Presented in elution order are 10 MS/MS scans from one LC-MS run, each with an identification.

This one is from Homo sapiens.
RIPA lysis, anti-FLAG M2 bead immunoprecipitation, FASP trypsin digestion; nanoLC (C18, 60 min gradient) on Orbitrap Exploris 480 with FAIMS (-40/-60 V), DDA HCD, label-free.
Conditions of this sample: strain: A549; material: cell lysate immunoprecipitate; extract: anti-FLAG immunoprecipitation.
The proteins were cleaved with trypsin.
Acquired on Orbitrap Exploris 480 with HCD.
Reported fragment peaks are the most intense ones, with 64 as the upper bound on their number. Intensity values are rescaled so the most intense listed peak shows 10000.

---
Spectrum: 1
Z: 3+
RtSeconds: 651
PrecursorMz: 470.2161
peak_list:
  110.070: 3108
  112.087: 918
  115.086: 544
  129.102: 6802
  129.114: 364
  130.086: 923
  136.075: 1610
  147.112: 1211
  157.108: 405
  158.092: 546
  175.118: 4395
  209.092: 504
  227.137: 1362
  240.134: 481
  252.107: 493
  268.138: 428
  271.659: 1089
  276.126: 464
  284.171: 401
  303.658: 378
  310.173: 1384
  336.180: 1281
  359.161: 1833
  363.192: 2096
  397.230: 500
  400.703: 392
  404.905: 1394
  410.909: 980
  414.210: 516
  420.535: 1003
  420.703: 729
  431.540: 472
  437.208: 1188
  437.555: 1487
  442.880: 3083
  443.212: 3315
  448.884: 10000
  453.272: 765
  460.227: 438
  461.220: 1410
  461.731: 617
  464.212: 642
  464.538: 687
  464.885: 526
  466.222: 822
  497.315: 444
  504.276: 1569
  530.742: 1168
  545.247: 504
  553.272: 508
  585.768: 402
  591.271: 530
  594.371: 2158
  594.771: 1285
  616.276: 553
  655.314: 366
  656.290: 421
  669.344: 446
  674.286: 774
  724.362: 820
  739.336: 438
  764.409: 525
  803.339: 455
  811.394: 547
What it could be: {"QREMEEQM[+15.9949]RR": "high"}
Calculated mass: 1407.6347 Da | Matched intensity: 31% | Bonds covered: 5 of 9 | Protein match: Splicing factor, proline- and glutamine-rich (SFPQ, P23246) | Protein's organism: Homo sapiens | Precursor neutral mass: 1407.626 Da
Peak annotations: precursor-CH4SO+++ = 448.884, y1 = 175.118, y3-NH3 = 461.220, y4-CH4SO++ = 271.659, immonium R-NH3 = 112.087, b5 = 674.286, precursor-NH3+++ = 464.538, precursor-H2O+++ = 464.212, y1-NH3 = 158.092, b3 = 414.210, b4 = 545.247, b6 = 803.339, b2-NH3 = 268.138, b5-H2O = 656.290, y1-H2O = 157.108, y4++ = 303.658, immonium R = 129.114

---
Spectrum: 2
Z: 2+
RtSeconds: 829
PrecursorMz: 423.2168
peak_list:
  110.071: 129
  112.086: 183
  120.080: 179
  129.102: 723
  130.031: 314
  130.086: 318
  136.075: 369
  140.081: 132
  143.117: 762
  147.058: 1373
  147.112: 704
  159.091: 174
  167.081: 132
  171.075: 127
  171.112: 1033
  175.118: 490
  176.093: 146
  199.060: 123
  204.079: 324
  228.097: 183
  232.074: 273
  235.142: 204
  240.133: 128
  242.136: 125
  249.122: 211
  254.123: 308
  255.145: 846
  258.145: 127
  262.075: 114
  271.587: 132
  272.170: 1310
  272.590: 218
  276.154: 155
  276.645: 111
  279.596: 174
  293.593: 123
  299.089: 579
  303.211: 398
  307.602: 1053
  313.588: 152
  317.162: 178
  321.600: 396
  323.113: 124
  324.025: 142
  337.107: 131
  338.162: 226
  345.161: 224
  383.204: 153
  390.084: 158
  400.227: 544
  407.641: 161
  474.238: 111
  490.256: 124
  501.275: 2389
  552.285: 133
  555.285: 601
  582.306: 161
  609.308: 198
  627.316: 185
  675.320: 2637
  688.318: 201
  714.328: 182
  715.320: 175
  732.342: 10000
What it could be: {"IGC[+71.0371]TQPR": "high"}
Precursor neutral mass: 844.419 Da
Peak annotations: y6 = 732.342, y5 = 675.320, y4 = 501.275, y2 = 272.170, b2 = 171.112, y2-NH3 = 255.145, a2 = 143.117, y3 = 400.227, y1 = 175.118, internal GC[+71.0371]-CO = 204.079, internal GC[+71.0371] = 232.074, y5++ = 338.162, b3 = 345.161, immonium R-NH3 = 112.086, y6-H2O = 714.328, a3 = 317.162, y6-NH3 = 715.320, y3-NH3 = 383.204, y4-H2O++ = 242.136

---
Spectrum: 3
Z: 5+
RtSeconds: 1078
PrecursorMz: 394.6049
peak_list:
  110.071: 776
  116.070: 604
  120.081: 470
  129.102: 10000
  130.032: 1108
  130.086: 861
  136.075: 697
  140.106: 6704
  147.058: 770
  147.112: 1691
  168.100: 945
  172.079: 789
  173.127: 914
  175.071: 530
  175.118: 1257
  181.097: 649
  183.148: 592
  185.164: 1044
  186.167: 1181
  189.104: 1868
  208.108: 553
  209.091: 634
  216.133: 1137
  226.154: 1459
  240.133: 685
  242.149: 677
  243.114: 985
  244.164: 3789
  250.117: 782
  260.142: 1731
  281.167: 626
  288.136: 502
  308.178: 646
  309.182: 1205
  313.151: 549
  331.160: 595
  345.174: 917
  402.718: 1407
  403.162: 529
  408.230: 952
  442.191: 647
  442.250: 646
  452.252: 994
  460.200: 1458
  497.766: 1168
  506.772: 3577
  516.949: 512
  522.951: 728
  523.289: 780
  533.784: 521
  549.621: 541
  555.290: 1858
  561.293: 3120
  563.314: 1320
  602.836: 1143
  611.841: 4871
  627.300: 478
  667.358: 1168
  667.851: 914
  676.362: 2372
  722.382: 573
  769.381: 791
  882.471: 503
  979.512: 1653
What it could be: {"C[+71.0371]IDSKEPIERPEEKPK": "high"}
Protein match: Protein PRRC2C (PRRC2C, Q9Y520) | Protein's organism: Homo sapiens | Precursor neutral mass: 1967.988 Da
Peak annotations: y1-H2O = 129.102, y10++ = 611.841, y2 = 244.164, y8++ = 506.772, y14+++ = 561.293, y11++ = 676.362, a2 = 260.142, y1 = 147.112, y2-H2O = 226.154, internal DSKE = 460.200, y9++ = 563.314, y8-H2O++ = 497.766, y11-H2O++ = 667.358, y10-H2O++ = 602.836, y10+++ = 408.230, internal SKE = 345.174, y11-NH3++ = 667.851, y1-NH3 = 130.086, y13+++ isotope = 523.289, a1 = 147.058, y13+++ = 522.951, y4-H2O++ = 242.149, y7++ = 442.250, internal DSK = 331.160, internal PIERPE = 722.382, internal DSK-H2O = 313.151, b3 = 403.162, b2 = 288.136

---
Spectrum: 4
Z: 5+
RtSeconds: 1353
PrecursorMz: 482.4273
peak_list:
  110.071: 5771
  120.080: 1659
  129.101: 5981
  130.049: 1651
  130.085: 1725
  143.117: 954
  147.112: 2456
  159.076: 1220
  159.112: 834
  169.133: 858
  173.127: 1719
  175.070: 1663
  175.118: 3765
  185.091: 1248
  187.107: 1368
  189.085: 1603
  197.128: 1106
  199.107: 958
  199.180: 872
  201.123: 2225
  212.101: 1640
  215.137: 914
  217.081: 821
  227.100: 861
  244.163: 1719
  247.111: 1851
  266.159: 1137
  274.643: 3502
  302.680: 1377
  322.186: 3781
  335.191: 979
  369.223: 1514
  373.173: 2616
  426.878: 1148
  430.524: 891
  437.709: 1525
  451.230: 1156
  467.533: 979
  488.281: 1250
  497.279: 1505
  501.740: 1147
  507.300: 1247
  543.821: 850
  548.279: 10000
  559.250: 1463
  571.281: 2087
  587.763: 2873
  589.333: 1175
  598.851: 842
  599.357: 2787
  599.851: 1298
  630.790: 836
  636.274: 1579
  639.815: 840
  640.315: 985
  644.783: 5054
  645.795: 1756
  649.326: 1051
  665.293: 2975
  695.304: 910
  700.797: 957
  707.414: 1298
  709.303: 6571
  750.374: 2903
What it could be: {"HKVNEHEQDGNELQTTPEFR": "very high"}
Calculated mass: 2407.1153 Da | Matched intensity: 49% | Bonds covered: 13 of 19 | Protein match: Protein CUSTOS (CUSTOS, Q96C57) | Protein's organism: Homo sapiens | Precursor neutral mass: 2407.100 Da
Peak annotations: y4 = 548.279, b12++ = 709.303, immonium H = 110.071, b11++ = 644.783, y2 = 322.186, y1 = 175.118, y4++ = 274.643, y6 = 750.374, b10++ = 587.763, b9+++ = 373.173, immonium F = 120.080, b11-NH3++ = 636.274, b7++ = 437.709, b9++ = 559.250, y3 = 451.230, b8++ = 501.740, b2 = 266.159, y5 = 649.326, internal TP = 199.107, b12-NH3++ = 700.797, internal PE = 227.100

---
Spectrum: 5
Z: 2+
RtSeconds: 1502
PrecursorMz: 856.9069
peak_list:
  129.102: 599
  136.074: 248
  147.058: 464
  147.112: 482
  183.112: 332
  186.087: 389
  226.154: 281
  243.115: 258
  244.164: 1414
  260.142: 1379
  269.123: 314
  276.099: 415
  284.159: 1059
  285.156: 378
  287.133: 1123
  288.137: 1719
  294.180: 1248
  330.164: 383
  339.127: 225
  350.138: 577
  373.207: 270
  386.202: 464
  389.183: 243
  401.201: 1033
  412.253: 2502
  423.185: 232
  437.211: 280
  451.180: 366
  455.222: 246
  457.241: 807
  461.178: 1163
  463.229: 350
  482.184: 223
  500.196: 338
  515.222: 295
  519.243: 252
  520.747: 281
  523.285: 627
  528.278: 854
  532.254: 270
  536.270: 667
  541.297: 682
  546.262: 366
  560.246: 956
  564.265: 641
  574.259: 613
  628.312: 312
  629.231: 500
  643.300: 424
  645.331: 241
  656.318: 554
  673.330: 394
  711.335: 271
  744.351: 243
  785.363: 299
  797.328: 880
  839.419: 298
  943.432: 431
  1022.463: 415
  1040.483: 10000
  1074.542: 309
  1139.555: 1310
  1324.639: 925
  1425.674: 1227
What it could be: {"IC[+71.0371]TGQVPSAEDEPAPK": "high"}
Protein match: Death-inducer obliterator 1 (DIDO1, Q9BTC0) | Protein's organism: Homo sapiens | Precursor neutral mass: 1711.799 Da
Peak annotations: y10 = 1040.483, y4 = 412.253, b2 = 288.137, y2 = 244.164, a2 = 260.142, y11 = 1139.555, y14 = 1425.674, internal C[+71.0371]TGQ = 461.178, internal TGQ = 287.133, internal VPS = 284.159, y13 = 1324.639, y5 = 541.297, y5-H2O = 523.285, b5 = 574.259, y1-H2O = 129.102, y6 = 656.318, y1 = 147.112, internal TGQV = 386.202, y9 = 943.432, internal C[+71.0371]T = 276.099, y10-H2O = 1022.463, b6 = 673.330, internal GQ = 186.087, internal GQV = 285.156, internal PSAED = 500.196, internal TGQ-H2O = 269.123, y7 = 785.363, y10++ = 520.747, y2-H2O = 226.154, b3 = 389.183, a6 = 645.331

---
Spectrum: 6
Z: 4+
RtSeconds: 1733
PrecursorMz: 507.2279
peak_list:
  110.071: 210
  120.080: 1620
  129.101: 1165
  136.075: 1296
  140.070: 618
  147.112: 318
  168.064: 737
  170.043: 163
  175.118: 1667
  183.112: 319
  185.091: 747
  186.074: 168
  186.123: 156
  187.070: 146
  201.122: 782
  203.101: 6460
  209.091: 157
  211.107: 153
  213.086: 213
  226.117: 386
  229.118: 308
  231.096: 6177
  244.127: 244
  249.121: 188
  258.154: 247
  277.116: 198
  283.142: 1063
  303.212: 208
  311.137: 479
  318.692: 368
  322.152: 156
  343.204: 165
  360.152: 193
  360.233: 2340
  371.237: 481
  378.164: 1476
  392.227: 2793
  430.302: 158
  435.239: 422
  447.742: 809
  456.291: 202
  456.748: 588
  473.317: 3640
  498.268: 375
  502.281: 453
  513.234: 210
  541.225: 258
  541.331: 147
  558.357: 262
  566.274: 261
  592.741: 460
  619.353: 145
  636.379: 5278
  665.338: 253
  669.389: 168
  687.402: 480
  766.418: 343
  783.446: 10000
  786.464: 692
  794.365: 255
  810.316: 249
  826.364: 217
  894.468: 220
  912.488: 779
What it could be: {"MDKPANC[+71.0371]THDLYMIM[+15.9949]R": "high"}
Protein match: Fibroblast growth factor receptor 3 (FGFR3, P22607) | Protein's organism: Homo sapiens | Precursor neutral mass: 2024.882 Da
Peak annotations: y1 = 175.118, immonium Y = 136.075, y3-CH4SO = 371.237, b10++ = 592.741, y4-CH4SO = 502.281, y3 = 435.239, y4 = 566.274, y13-CH4SO++ = 794.365, y5-CH4SO = 665.338, y2-CH4SO = 258.154, y13++ = 826.364, immonium H = 110.071, y2 = 322.152

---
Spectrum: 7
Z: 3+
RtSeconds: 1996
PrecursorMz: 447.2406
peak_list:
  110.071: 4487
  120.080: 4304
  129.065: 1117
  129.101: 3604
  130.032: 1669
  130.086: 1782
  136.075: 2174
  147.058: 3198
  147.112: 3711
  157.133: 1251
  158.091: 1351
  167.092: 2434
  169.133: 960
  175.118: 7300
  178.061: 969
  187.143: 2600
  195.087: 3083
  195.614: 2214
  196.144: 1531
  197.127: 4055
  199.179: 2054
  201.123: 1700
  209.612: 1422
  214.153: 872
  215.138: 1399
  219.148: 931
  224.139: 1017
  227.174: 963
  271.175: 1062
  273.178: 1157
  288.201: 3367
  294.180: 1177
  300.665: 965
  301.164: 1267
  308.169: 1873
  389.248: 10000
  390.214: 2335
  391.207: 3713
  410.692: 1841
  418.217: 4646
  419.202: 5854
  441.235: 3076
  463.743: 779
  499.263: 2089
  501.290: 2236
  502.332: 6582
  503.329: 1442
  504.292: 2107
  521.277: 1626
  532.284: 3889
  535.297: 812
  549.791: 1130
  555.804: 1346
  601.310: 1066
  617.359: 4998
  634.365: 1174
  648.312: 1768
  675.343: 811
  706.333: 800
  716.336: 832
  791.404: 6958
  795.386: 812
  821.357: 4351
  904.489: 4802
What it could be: {"QLGHLC[+71.0371]DLTIR": "high"}
Protein match: Zinc finger and BTB domain-containing protein 7B (ZBTB7B, O15156) | Protein's organism: Homo sapiens | Precursor neutral mass: 1338.700 Da
Peak annotations: y3 = 389.248, y1 = 175.118, y6 = 791.404, y4 = 502.332, b4-NH3 = 419.202, y5 = 617.359, y7 = 904.489, b4-H2O = 418.217, immonium H = 110.071, b7-NH3 = 821.357, internal LT-H2O = 197.127, b5-NH3 = 532.284, y2 = 288.201, internal GH = 195.087, precursor-H2O+++ = 441.235, internal LT-CO = 187.143, internal GH-CO = 167.092, internal LGH = 308.169, b7-H2O++ = 410.692, y8++ = 521.277, b4-H2O++ = 209.612, internal LT = 215.138, y1-NH3 = 158.091, y9++ = 549.791, a3 = 271.175, b2-H2O = 224.139, a2 = 214.153, b6-NH3 = 706.333

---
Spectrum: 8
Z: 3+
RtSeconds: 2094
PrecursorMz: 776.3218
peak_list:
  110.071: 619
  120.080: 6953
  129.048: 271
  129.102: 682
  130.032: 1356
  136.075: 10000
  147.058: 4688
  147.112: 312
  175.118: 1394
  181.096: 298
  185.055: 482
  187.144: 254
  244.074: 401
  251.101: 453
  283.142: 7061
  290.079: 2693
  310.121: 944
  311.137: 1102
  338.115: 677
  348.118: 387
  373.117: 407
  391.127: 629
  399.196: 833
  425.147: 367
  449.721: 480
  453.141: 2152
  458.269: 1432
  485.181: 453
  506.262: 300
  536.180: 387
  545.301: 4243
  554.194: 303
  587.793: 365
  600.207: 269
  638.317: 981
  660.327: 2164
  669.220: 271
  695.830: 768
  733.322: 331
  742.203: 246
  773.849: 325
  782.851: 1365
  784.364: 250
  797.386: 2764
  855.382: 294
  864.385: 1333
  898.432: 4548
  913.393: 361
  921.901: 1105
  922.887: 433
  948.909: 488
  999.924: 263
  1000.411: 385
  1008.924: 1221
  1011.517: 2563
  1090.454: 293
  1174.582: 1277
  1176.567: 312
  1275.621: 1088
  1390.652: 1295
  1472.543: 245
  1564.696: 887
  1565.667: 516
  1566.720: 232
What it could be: {"FYC[+71.0371]DYC[+71.0371]DTYLTHDSPSVR": "high"}
Protein match: U1 small nuclear ribonucleoprotein C (SNRPC, P09234) | Protein's organism: Homo sapiens | Precursor neutral mass: 2325.944 Da
Peak annotations: immonium Y = 136.075, a2 = 283.142, immonium F = 120.080, y8 = 898.432, y5 = 545.301, y7 = 797.386, internal C[+71.0371]D = 290.079, y9 = 1011.517, y6 = 660.327, internal YC[+71.0371]D = 453.141, y4 = 458.269, y1 = 175.118, y13++ = 782.851, y14++ = 864.385, y12 = 1390.652, y10 = 1174.582, y16++ = 1008.924, y15++ = 921.901, b2 = 311.137, y11 = 1275.621, y11++ = 638.317, internal YC[+71.0371]-CO = 310.121, y13 = 1564.696, y7++ = 399.196, y12++ = 695.830, internal YC[+71.0371] = 338.115, internal C[+71.0371]DT = 391.127, immonium H = 110.071, y8++ = 449.721, b3 = 485.181, internal C[+71.0371]DT-H2O = 373.117, y16-NH3++ = 1000.411, y10++ = 587.793, y13-H2O++ = 773.849, y9++ = 506.262, y14-H2O++ = 855.382, y17++ = 1090.454, b4 = 600.207

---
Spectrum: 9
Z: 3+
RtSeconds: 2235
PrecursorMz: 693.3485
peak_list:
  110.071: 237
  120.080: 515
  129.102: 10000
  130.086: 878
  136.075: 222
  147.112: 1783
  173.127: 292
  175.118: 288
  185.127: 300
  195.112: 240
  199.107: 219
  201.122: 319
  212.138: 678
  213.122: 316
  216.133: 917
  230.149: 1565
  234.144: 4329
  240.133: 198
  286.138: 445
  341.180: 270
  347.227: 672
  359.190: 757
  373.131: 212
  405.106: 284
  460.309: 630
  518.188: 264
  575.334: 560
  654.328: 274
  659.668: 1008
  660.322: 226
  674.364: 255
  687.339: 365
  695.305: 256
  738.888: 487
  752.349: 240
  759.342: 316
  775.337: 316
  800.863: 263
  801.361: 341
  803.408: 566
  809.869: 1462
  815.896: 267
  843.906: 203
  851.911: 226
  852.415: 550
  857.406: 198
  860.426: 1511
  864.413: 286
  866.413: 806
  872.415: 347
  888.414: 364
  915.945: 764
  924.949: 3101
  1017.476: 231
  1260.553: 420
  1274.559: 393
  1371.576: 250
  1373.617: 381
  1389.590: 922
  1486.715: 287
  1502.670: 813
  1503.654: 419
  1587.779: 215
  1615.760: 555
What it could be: {"TKENEELTRIC[+71.0371]DDLISK": "high"}
Protein match: Transforming acidic coiled-coil-containing protein 3 (TACC3, Q9Y6A5) | Protein's organism: Homo sapiens | Precursor neutral mass: 2077.024 Da
Peak annotations: y1-H2O = 129.102, y2 = 234.144, y15++ = 924.949, y1 = 147.112, b2 = 230.149, y14++ = 860.426, b13++ = 809.869, y16+++ = 659.668, y2-H2O = 216.133, y1-NH3 = 130.086, b14++ = 866.413, y15-H2O++ = 915.945, b3 = 359.190, b2-H2O = 212.138, y3 = 347.227, y4 = 460.309, y13++ = 803.408, y5 = 575.334, y12++ = 738.888, precursor-H2O+++ = 687.339, b13-NH3++ = 801.361, internal IS = 201.122, b2-NH3 = 213.122, internal IS-CO = 173.127, y7 = 864.413, internal C[+71.0371]DD = 405.106, b3-H2O = 341.180, internal IC[+71.0371]DD = 518.188, b13-H2O++ = 800.863, y11++ = 674.364, b12++ = 752.349, y14-NH3++ = 851.911, y13-H2O = 1587.779, internal ENE = 373.131, b14-H2O++ = 857.406

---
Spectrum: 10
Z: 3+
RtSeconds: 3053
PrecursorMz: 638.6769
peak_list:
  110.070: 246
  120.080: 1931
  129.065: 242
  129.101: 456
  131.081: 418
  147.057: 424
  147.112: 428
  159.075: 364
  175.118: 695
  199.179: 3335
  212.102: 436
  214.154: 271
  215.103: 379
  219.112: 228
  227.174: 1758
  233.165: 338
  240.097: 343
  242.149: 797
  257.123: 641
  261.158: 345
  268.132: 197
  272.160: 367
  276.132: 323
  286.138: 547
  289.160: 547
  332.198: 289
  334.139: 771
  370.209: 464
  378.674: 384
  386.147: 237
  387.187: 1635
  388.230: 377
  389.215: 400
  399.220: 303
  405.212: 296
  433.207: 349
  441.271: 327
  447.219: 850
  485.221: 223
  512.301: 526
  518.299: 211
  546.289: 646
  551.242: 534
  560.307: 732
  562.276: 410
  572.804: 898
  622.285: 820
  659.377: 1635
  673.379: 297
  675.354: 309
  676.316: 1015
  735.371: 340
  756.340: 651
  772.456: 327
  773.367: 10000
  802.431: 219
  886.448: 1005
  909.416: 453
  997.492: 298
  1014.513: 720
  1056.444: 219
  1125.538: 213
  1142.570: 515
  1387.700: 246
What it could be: {"LIVDAFLQQLPNC[+71.0371]VNR": "high"}
Protein match: Regulator of nonsense transcripts 2 (UPF2, Q9HAU5) | Protein's organism: Homo sapiens | Precursor neutral mass: 1913.009 Da
Peak annotations: y6 = 773.367, a2 = 199.179, immonium F = 120.080, b2 = 227.174, y6++ = 387.187, b6 = 659.377, y5 = 676.316, y7 = 886.448, internal DAFL = 447.219, internal LQ = 242.149, internal DAF = 334.139, y8 = 1014.513, y1 = 175.118, y6-NH3 = 756.340, internal QQ = 257.123, y2 = 289.160, internal VDA = 286.138, b5 = 512.301, y9 = 1142.570, internal LQQ = 370.209, internal PN = 212.102, y4 = 562.276, internal FLQ = 389.215, y6-NH3++ = 378.674, internal VD = 215.103, y3 = 388.230, internal VDAF = 433.207, internal FL = 261.158, internal FL-CO = 233.165, b4 = 441.271, b7 = 772.456, internal IVDA = 399.220, y8-NH3 = 997.492, internal AFL = 332.198, internal LQ-CO = 214.154, internal PNC[+71.0371] = 386.147, internal AF = 219.112, y9-NH3 = 1125.538